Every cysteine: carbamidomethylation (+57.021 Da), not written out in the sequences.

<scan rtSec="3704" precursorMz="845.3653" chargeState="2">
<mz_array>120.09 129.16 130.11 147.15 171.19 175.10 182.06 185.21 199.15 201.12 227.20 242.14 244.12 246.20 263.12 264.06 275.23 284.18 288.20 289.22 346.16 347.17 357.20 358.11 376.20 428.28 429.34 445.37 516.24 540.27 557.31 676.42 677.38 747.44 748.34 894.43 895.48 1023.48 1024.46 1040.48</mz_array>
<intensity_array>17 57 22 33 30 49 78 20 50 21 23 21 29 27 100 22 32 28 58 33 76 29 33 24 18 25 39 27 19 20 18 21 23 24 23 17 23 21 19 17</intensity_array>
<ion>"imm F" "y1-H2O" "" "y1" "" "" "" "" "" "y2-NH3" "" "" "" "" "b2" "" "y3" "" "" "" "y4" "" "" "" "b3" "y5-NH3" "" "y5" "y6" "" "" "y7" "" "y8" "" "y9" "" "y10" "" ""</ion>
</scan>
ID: DM(ox)LGSM(ox)EFACAVAGAK - 99%
Mods: oxidation on M2 and oxidation on M6
Molecular formula: C69H112N18O25S3
Theoretical neutral mass: 1688.7208 Da
Intensity explained: 40%
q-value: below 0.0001
Precursor neutral mass: 1688.716 Da

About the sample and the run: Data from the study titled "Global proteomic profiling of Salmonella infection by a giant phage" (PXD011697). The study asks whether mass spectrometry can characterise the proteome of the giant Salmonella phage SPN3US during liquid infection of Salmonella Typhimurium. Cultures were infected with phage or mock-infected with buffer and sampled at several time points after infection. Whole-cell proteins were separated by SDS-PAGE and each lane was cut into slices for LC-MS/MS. Sample details: organism: Salmonella enterica serovar Typhimurium; material: cells; medium: M9CA medium with glucose. Proteins were digested with trypsin. The measurements were made on Orbitrap Fusion Lumos. Fragment m/z values are accurate only to about 0.5.